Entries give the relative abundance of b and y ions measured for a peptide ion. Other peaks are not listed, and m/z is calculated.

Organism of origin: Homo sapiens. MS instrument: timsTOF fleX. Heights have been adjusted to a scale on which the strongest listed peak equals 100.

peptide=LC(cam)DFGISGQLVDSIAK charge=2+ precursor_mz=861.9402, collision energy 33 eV
1. 218.150/61 [y2]
2. 274.122/61 [b2]
3. 389.149/52 [b3]
4. 418.266/57 [y4]
5. 533.293/35 [y5]
6. 536.217/27 [b4]
7. 593.239/55 [b5]
8. 632.361/80 [y6]
9. 706.323/100 [b6]
10. 745.445/44 [y7]
11. 793.355/19 [b7]
12. 873.504/7 [y8]
13. 930.525/49 [y9]
14. 978.435/38 [b9]
15. 1017.557/87 [y10]
16. 1130.642/8 [y11]
17. 1187.663/58 [y12]
18. 1334.731/28 [y13]
19. 1449.758/7 [y14]

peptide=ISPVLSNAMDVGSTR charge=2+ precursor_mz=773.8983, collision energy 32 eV
1. 397.245/55 [b4]
2. 420.220/71 [y4]
3. 510.329/77 [b5]
4. 519.289/100 [y5]
5. 597.361/19 [b6]
6. 634.315/85 [y6]
7. 765.356/97 [y7]
8. 782.441/50 [b8]
9. 836.393/23 [y8]
10. 913.481/22 [b9]
11. 950.436/60 [y9]
12. 1028.508/33 [b10]
13. 1037.468/44 [y10]
14. 1127.577/52 [b11]
15. 1150.552/46 [y11]
16. 1184.598/35 [b12]
17. 1249.620/10 [y12]
18. 1346.673/33 [y13]
19. 1433.705/28 [y14]

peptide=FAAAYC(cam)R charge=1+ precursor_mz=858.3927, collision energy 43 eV
1. 361.187/92 [b4]
2. 524.250/100 [b5]
3. 640.287/89 [y5]
4. 684.281/97 [b6]
5. 711.324/71 [y6]

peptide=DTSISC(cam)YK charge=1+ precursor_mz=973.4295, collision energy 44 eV
1. 310.176/77 [y2]
2. 417.198/83 [b4]
3. 470.207/100 [y3]
4. 557.239/94 [y4]
5. 827.324/65 [b7]
6. 858.403/83 [y7]

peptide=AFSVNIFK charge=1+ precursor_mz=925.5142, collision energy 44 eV
1. 405.213/30 [b4]
2. 407.265/79 [y3]
3. 519.256/54 [b5]
4. 521.308/23 [y4]
5. 620.377/48 [y5]
6. 632.340/72 [b6]
7. 707.409/100 [y6]
8. 779.409/22 [b7]
9. 854.477/29 [y7]

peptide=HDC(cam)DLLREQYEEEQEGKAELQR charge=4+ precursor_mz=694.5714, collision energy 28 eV
1. 253.093/41 [b2]
2. 372.722/70 [y6(2+)]
3. 413.124/34 [b3]
4. 416.262/32 [y3]
5. 528.151/14 [b4]
6. 529.783/72 [y9(2+)]
7. 545.304/17 [y4]
8. 594.304/41 [y10(2+)]
9. 616.341/52 [y5]
10. 641.235/38 [b5]
11. 658.826/64 [y11(2+)]
12. 665.796/57 [b10(2+)]
13. 730.317/94 [b11(2+)]
14. 744.436/32 [y6]
15. 794.838/34 [b12(2+)]
16. 801.458/66 [y7]
17. 804.879/35 [y13(2+)]
18. 859.360/6 [b13(2+)]
19. 868.908/34 [y14(2+)]
20. 923.389/24 [b14(2+)]
21. 930.500/28 [y8]
22. 933.429/47 [y15(2+)]
23. 987.910/100 [b15(2+)]
24. 1039.463/39 [b8]
25. 1058.559/42 [y9]
26. 1124.564/38 [y18(2+)]
27. 1167.521/35 [b9]
28. 1445.687/12 [y12]

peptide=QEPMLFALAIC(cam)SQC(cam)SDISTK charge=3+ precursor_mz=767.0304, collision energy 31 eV
1. 335.193/31 [y3]
2. 448.277/68 [y4]
3. 563.304/44 [y5]
4. 599.286/37 [b5]
5. 649.789/50 [y11(2+)]
6. 650.336/48 [y6]
7. 685.308/40 [y12(2+)]
8. 741.850/100 [y13(2+)]
9. 746.354/45 [b6]
10. 810.366/65 [y7]
11. 817.391/53 [b7]
12. 930.475/43 [b8]
13. 938.425/45 [y8]
14. 1001.512/8 [b9]
15. 1021.491/35 [y18(2+)]
16. 1025.457/97 [y9]
17. 1114.597/9 [b10]
18. 1185.487/35 [y10]
19. 1298.572/35 [y11]

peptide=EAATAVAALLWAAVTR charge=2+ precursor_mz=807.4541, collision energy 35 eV
1. 373.172/55 [b4]
2. 375.235/34 [y3]
3. 444.209/90 [b5]
4. 446.272/45 [y4]
5. 517.309/59 [y5]
6. 543.277/8 [b6]
7. 614.314/33 [b7]
8. 685.352/49 [b8]
9. 703.389/54 [y6]
10. 798.436/46 [b9]
11. 816.473/38 [y7]
12. 911.520/50 [b10]
13. 929.557/88 [y8]
14. 1000.594/56 [y9]
15. 1071.631/100 [y10]
16. 1168.636/31 [b12]
17. 1170.699/27 [y11]
18. 1241.736/19 [y12]
19. 1342.784/56 [y13]

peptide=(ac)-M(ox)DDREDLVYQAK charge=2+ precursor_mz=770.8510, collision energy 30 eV
1. 218.150/100 [y2]
2. 509.272/75 [y4]
3. 576.208/73 [b4]
4. 820.278/48 [b6]
5. 933.362/19 [b7]
6. 1032.430/58 [b8]
7. 1195.494/21 [b9]
8. 1323.552/43 [b10]

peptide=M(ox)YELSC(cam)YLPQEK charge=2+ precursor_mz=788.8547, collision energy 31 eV
1. 311.106/7 [b2]
2. 440.149/42 [b3]
3. 501.267/74 [y4]
4. 553.233/100 [b4]
5. 614.351/65 [y5]
6. 777.414/6 [y6]
7. 937.445/14 [y7]
8. 1024.477/60 [y8]
9. 1076.443/41 [b8]
10. 1137.561/23 [y9]

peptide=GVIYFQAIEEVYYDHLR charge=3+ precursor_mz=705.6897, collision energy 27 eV
1. 270.181/100 [b3]
2. 425.262/30 [y3]
3. 433.245/66 [b4]
4. 704.349/81 [y11(2+)]
5. 768.378/71 [y12(2+)]
6. 841.912/74 [y13(2+)]
7. 866.416/24 [y6]
8. 923.444/76 [y14(2+)]
9. 979.986/72 [y15(2+)]

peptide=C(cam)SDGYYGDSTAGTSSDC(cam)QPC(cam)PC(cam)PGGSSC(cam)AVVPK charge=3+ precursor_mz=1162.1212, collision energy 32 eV
1. 583.182/36 [b5]
2. 1106.373/31 [b10]
3. 1335.479/100 [b13]
4. 1561.633/73 [y30(2+)]

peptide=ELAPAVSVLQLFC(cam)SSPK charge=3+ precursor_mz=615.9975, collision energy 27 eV
1. 244.166/83 [y2]
2. 483.739/93 [y8(2+)]
3. 578.260/73 [y5]
4. 581.329/11 [b6]
5. 633.332/50 [y11(2+)]
6. 725.329/90 [y6]
7. 766.911/70 [y14(2+)]
8. 767.430/100 [b8]
9. 802.429/53 [y15(2+)]
10. 838.413/97 [y7]
11. 880.514/10 [b9]
12. 966.471/28 [y8]
13. 1079.555/42 [y9]
14. 1121.656/82 [b11]